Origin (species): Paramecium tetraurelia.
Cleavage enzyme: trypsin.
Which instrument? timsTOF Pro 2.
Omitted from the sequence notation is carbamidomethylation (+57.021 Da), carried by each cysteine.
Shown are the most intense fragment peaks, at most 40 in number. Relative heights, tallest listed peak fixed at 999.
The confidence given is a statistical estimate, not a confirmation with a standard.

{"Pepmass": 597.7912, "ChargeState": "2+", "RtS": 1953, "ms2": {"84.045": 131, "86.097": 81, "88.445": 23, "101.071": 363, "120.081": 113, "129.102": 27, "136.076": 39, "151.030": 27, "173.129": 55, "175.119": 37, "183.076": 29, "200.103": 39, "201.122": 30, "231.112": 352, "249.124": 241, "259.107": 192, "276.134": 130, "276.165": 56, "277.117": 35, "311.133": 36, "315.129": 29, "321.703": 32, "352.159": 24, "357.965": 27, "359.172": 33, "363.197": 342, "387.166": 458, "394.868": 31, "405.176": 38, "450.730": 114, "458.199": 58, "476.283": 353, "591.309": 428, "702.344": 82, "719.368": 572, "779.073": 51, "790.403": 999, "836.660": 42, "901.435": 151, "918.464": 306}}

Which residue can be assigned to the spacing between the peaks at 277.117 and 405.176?
The distance between the peaks is 128.059, which fits the residue mass of glutamine (Q), 128.059.

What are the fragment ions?
y1 +R	175.119
y2 +T	276.165
y3 +S	363.197
y4 +L	476.283
y5 +D	591.309
y6 +Q	719.368
y7 +A	790.403
y8 +Q	918.464
b2 +EF	277.117
b3 +Q	405.176
y6-17	702.344
y8-17	901.435
y8-18^2	450.730
b2-18	259.107
b3-18	387.166
b4-18	458.199
a2	249.124
int(LS-28)	173.129
int(QA)	200.103
int(LS)	201.122
int(FQ)	276.134
int(AQD)	315.129
Imm-E-18	84.045
Imm-L/I	86.097
Imm-Q	101.071
Imm-F	120.081

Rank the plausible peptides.
EFQAQDLSTR
How sure: almost certain, 99%